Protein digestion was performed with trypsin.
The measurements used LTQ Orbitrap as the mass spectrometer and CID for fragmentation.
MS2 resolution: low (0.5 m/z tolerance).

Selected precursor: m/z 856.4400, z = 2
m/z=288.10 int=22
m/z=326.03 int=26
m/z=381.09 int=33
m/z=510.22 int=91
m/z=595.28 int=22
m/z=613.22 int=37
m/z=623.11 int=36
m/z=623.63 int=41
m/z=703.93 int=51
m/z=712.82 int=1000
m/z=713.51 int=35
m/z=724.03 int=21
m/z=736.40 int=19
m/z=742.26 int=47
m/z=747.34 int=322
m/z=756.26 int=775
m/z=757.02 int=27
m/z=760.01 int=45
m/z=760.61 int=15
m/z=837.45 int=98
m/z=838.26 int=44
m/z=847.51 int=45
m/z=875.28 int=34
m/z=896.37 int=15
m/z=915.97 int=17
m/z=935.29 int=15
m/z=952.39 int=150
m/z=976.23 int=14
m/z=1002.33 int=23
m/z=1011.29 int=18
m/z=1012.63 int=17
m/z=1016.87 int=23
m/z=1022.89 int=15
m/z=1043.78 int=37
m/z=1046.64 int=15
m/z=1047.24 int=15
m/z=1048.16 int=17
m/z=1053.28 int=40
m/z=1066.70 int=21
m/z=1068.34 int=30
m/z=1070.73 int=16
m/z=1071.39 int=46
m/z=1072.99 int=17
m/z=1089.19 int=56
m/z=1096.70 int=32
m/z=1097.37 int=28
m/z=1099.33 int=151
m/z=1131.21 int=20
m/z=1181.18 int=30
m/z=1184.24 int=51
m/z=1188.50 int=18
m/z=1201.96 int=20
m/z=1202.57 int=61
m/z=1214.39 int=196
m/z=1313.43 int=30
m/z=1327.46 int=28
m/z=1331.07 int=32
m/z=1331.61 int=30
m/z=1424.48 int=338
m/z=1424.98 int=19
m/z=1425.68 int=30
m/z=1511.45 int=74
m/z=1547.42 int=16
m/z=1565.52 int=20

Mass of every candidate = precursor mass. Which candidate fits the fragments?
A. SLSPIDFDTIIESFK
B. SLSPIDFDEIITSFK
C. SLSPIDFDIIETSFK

Best fit: A
Tally of matched b and y ions: 22 for A, 17 for B and 17 for C.

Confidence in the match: 0.99
Assignments:
- b_3, 288.10
- y_3, 381.09
- y_4, 510.22
- b_6-H2O, 595.28
- b_6, 613.22
- y_5, 623.11
- y_12^2+, 712.82
- b_7-H2O, 742.26
- y_13-H2O^2+, 747.34
- y_13^2+, 756.26
- b_7, 760.01
- y_7, 837.45
- y_7 13C, 838.26
- b_8, 875.28
- y_8, 952.39
- b_9, 976.23
- b_10-H2O, 1071.39
- b_10, 1089.19
- y_9, 1099.33
- b_11, 1202.57
- y_10, 1214.39
- b_12-H2O, 1313.43
- y_11, 1327.46
- b_12, 1331.61
- y_12, 1424.48
- y_13, 1511.45